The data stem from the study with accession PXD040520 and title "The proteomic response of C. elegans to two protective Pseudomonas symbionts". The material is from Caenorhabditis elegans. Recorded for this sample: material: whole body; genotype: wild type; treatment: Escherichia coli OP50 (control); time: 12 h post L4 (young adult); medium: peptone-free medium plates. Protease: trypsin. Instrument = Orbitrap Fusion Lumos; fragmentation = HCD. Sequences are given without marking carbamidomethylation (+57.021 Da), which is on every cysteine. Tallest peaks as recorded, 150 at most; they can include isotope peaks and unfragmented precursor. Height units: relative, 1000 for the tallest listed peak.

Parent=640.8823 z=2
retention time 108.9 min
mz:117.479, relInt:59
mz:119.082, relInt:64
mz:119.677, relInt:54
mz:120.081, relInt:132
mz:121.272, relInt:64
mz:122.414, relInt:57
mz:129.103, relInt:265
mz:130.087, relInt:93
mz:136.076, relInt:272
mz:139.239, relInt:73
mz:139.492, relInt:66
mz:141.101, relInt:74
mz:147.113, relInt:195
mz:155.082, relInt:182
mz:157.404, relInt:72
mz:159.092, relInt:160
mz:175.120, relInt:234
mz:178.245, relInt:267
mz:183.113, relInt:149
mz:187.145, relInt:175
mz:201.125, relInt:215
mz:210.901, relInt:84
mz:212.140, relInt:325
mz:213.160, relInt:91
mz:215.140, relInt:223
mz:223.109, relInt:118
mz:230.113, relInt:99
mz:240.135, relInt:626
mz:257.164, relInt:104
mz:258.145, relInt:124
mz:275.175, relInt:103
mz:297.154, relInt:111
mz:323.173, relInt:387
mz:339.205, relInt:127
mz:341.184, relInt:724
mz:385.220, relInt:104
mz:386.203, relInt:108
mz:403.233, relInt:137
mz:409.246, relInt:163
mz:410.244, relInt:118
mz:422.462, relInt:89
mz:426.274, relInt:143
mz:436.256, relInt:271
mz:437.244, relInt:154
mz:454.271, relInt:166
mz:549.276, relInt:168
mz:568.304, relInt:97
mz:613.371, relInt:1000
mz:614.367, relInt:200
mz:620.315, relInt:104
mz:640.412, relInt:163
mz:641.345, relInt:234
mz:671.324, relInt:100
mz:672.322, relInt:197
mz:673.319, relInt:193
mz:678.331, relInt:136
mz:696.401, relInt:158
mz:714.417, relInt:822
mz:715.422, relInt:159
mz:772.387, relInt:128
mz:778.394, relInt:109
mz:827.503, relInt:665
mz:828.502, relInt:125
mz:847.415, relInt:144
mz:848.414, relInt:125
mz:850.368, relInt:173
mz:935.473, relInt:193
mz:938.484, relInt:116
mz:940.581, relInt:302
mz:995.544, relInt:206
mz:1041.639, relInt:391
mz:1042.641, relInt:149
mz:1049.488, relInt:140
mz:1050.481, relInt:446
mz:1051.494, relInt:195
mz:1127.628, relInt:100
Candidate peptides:
1) [Delta:H(2)C(2)]-VNTLITPLQQK, probability 85%
Precursor mass error: +0.0 ppm
Matched intensity: 56%
Backbone bonds with an ion: 8 of 10
Measured neutral mass: 1279.750 Da
Residues whose order the peaks leave open: V1-N2, P7-L8
Matched peaks: 129.103 = y1-H2O; 130.087 = y1-NH3; 147.113 = y1; 187.145 = int. TL-CO; 212.140 = a2; 215.140 = int. TL; 223.109 = b2-NH3; 240.135 = b2; 257.164 = y2-H2O; 258.145 = y2-NH3; 275.175 = y2; 323.173 = b3-H2O; 339.205 = int. PLQ; 341.184 = b3; 385.220 = y3-H2O; 386.203 = y3-NH3; 403.233 = y3; 426.274 = a4; 436.256 = b4-H2O; 437.244 = b4-NH3; 454.271 = b4; 613.371 = y5; 696.401 = y6-H2O; 714.417 = y6; 715.422 = y6 iso1; 827.503 = y7; 828.502 = y7 iso1; 940.581 = y8; 1041.639 = y9; 1042.641 = y9 iso1